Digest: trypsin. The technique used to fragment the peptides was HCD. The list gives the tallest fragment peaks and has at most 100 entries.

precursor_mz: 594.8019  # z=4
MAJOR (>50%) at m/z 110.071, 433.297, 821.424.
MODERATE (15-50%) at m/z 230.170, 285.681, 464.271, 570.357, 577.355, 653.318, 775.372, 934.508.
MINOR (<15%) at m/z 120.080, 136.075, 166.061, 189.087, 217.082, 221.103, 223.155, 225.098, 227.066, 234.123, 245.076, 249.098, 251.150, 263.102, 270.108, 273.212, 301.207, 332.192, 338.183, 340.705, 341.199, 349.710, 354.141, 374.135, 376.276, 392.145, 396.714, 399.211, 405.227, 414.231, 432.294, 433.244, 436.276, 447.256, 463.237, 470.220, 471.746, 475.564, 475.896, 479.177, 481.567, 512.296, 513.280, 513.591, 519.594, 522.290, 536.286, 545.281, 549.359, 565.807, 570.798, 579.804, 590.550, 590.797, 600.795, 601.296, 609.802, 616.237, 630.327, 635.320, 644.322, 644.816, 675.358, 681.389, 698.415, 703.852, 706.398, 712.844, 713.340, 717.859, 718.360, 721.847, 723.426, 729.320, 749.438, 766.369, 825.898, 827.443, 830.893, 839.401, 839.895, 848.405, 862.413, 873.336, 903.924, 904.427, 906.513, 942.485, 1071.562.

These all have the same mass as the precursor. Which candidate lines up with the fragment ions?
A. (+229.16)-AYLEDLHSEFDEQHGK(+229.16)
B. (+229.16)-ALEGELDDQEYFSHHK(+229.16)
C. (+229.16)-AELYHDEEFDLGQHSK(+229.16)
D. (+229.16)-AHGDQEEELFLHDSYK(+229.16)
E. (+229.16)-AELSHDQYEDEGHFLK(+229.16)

Option: A; peptide: (+229.16)-AYLEDLHSEFDEQHGK(+229.16).

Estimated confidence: 0.99
Assigned peaks: {"376.276": "y1+", "433.297": "y2+", "570.357": "y3+", "285.681": "y3++", "698.415": "y4+", "349.710": "y4++", "414.231": "y5++", "942.485": "y6+", "471.746": "y6++", "545.281": "y7++", "609.802": "y8++", "653.318": "y9++", "721.847": "y10++", "481.567": "y10+++", "301.207": "b1+", "464.271": "b2+", "577.355": "b3+", "706.398": "b4+", "821.424": "b5+", "934.508": "b6+", "1071.562": "b7+", "536.286": "b7++", "579.804": "b8++", "644.322": "b9++", "717.859": "b10++", "775.372": "b11++", "839.895": "b12++", "903.924": "b13++", "681.389": "y4-NH3+", "341.199": "y4-NH3++", "405.227": "y5-H2O++", "463.237": "y6-NH3++", "600.795": "y8-H2O++", "712.844": "y10-H2O++", "713.340": "y10-NH3++", "570.798": "b8-H2O++", "635.320": "b9-H2O++", "766.369": "b11-H2O++", "830.893": "b12-H2O++", "273.212": "a1+", "436.276": "a2+", "549.359": "a3+", "906.513": "a6+", "590.550": "precursor-NH3++++", "189.087": "internal-SE-CO", "217.082": "internal-SE", "223.155": "internal-LH-CO", "225.098": "internal-HS", "227.066": "internal-ED-H2O", "245.076": "internal-ED", "251.150": "internal-LH", "263.102": "internal-FD", "338.183": "internal-LHS", "354.141": "internal-HSE", "374.135": "internal-EFD-H2O", "392.145": "internal-EFD", "479.177": "internal-SEFD", "110.071": "imm H", "120.080": "imm F", "136.075": "imm Y", "230.170": "intact tag", "590.797": "precursor-NH3++++ iso1", "601.296": "y8-H2O++ iso1", "718.360": "b10++ iso1", "904.427": "b13++ iso1"}